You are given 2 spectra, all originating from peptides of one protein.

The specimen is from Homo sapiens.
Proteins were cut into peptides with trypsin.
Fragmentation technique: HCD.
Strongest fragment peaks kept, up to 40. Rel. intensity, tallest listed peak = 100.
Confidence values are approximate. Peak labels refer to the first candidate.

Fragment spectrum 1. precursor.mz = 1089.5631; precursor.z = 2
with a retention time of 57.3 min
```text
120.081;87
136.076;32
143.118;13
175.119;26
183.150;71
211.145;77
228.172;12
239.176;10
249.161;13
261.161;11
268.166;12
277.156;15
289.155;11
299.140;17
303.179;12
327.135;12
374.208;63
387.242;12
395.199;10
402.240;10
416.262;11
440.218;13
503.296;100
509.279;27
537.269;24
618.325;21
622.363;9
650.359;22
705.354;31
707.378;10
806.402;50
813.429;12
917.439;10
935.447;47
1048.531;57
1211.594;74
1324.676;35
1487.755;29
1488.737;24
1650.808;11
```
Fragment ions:
y1 +R: 175.119
y2 +Q: 303.179
y3 +L: 416.262
y4 +S: 503.296
y5 +D: 618.325
y6 +S: 705.354
y7 +T: 806.402
y8 +E: 935.447
y9 +L: 1048.531
y10 +Y: 1211.594
y11 +L: 1324.676
y12 +Y: 1487.755
y13 +Y: 1650.808
y8-H2O: 917.439
a2: 143.118
internal PL-CO: 183.150
internal PL: 211.145
internal LY-CO: 249.161
internal LF: 261.161
internal LY: 277.156
internal YY-CO: 299.140
internal YY: 327.135
internal PLY: 374.208
internal LYY: 440.218
internal PLYY: 537.269
internal PLYYL: 650.359
immonium F: 120.081
immonium Y: 136.076
Top candidate: GLFPLYYLYLETSDSLQR (prob. 0.99)

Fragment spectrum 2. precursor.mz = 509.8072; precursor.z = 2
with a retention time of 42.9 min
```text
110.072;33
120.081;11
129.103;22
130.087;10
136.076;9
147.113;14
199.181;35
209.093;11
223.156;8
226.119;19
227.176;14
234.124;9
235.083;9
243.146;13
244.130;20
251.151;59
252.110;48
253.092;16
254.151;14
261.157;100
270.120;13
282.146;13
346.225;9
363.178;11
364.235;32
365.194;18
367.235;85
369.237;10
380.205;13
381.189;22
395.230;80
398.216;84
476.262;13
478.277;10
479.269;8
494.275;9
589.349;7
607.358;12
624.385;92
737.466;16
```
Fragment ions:
y1 +K: 147.113
y2 +N: 261.157
y3 +H: 398.216
y5 +LL: 624.385
y6 +L: 737.466
y6^2: 369.237
b3 +[Gln->pyro-Glu]-QGL: 282.146
b4 +L: 395.230
y1-H2O: 129.103
y1-NH3: 130.087
y2-H2O: 243.146
y2-NH3: 244.130
y3-H2O: 380.205
y3-NH3: 381.189
y4-NH3: 494.275
y5-NH3: 607.358
a3: 254.151
a4: 367.235
internal LL-CO: 199.181
internal LH-CO: 223.156
internal LL: 227.176
internal LH: 251.151
internal HN: 252.110
internal LLH: 364.235
internal LHN: 365.194
internal LLHN: 478.277
immonium H: 110.072
Top candidate: [Gln->pyro-Glu]-QGLLLLHNK (prob. 0.99)

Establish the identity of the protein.
Tubby-related protein 2 (TULP2, O00295).

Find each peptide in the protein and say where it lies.
GLFPLYYLYLETSDSLQR (300-317), QGLLLLHNK (440-448).

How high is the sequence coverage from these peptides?
Sequence coverage is 5% (27 of 520 residues).